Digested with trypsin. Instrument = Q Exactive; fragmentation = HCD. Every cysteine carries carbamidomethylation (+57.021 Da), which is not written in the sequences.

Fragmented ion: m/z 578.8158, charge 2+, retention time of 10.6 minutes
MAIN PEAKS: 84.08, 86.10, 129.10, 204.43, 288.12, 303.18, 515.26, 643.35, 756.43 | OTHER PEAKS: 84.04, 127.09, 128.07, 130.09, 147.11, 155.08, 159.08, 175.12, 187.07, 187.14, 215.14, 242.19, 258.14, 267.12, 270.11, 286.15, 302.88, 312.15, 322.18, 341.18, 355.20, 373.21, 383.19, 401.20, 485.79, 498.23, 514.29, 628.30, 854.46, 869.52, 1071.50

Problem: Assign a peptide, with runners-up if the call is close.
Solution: ADTLLKPDQR
Match confidence: secure
Competing matches: none

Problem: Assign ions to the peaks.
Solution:
| m/z | ion |
|---|---|
| 84.04 | immonium Q-17 |
| 84.08 | immonium K-17 |
| 86.10 | immonium L/I |
| 159.08 | a2 |
| 175.12 | y1 |
| 187.07 | b2 |
| 187.14 | internal TL-28 |
| 215.14 | internal TL |
| 242.19 | internal LK |
| 270.11 | b3-18 |
| 286.15 | y2-17 |
| 288.12 | b3 |
| 303.18 | y2 |
| 322.18 | y5^2 |
| 341.18 | internal KPD |
| 373.21 | a4 |
| 383.19 | b4-18 |
| 401.20 | b4 |
| 485.79 | y8^2 |
| 498.23 | y4-17 |
| 514.29 | b5 |
| 515.26 | y4 |
| 643.35 | y5 |
| 756.43 | y6 |
| 854.46 | b8 |
| 869.52 | y7 |